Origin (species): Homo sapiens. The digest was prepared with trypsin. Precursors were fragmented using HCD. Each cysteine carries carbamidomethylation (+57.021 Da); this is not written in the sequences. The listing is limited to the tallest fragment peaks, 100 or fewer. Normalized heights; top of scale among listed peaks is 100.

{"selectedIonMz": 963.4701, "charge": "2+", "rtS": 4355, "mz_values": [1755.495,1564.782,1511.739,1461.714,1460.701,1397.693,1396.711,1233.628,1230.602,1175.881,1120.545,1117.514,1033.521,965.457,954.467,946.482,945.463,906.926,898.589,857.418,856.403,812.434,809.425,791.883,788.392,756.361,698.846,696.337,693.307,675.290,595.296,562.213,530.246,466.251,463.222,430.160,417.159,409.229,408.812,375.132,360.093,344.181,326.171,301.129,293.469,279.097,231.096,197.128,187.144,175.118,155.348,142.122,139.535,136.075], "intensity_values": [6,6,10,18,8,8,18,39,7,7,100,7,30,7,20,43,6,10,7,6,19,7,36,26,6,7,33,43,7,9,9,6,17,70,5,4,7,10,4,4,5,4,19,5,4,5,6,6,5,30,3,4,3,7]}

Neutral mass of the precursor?
Evaluating 2 × (m/z − 1.00728) gives 1924.926 Da.

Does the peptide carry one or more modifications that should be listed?
No reportable modification.

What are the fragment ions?
136.075 immonium Y | 175.118 y1 | 187.144 a2 | 197.128 b2-H2O | 231.096 internal TE | 279.097 internal DY | 326.171 b3-H2O | 344.181 b3 | 409.229 y3 | 417.159 internal TEAD | 466.251 y4 | 530.246 b5 | 595.296 y5 | 675.290 b6-H2O | 693.307 b6 | 696.337 y6 | 698.846 y12++ | 756.361 y13++ | 791.883 y14++ | 809.425 y7 | 856.403 y15++ | 906.926 y16++ | 946.482 y8 | 954.467 prec-H2O++ | 1033.521 y9 | 1117.514 b10 | 1120.545 y10 | 1230.602 b11 | 1233.628 y11 | 1460.701 b13

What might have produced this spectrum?
LTEADYLSSHLTEGPHR
Estimated confidence: 99%

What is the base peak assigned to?
Ion y10 is the peak at m/z 1120.545: the last 10 residues (SSHLTEGPHR), charge 1+.